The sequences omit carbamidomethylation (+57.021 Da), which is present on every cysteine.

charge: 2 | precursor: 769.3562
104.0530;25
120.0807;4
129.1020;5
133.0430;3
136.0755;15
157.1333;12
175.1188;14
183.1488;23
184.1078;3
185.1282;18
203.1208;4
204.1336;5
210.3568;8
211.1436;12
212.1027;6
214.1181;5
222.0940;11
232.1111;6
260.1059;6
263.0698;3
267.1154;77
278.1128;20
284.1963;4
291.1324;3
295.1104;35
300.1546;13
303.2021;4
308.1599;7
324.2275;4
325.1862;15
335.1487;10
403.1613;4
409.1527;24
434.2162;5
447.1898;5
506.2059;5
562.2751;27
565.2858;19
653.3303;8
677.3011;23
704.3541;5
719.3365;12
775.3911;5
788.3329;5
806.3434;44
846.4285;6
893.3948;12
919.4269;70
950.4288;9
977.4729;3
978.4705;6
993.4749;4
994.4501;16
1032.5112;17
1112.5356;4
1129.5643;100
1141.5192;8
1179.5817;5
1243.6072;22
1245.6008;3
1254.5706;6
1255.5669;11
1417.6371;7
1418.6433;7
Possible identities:
#1 MYNPILEDQVCR (90%)
Monoisotopic mass: 1536.7065 Da
Error: -5.6 ppm
Bonds covered: 10 of 11
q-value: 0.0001
Peaks accounted for:
104.0530	immonium M
133.0430	immonium C(cam)
136.0755	immonium Y
175.1188	y1
183.1488	internal PI-CO
184.1078	internal NP-CO
211.1436	internal PI
212.1027	internal NP
232.1111	internal VC-CO
260.1059	internal VC
267.1154	a2
278.1128	internal YN
295.1104	b2
324.2275	internal PIL
325.1862	internal NPI
335.1487	y2
409.1527	b3
434.2162	y3
506.2059	b4
562.2751	y4
565.2858	y9^2
677.3011	y5
788.3329	y6-H2O
806.3434	y6
919.4269	y7
1032.5112	y8
1112.5356	y9-NH3
1129.5643	y9
1243.6072	y10

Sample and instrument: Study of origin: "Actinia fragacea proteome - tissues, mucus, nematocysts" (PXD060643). organism=Actinia fragacea. The sample: material: nematocysts; extract: SDT buffer protein extract, trypsin digest. Digestion: trypsin. Analysis was carried out on Q Exactive HF.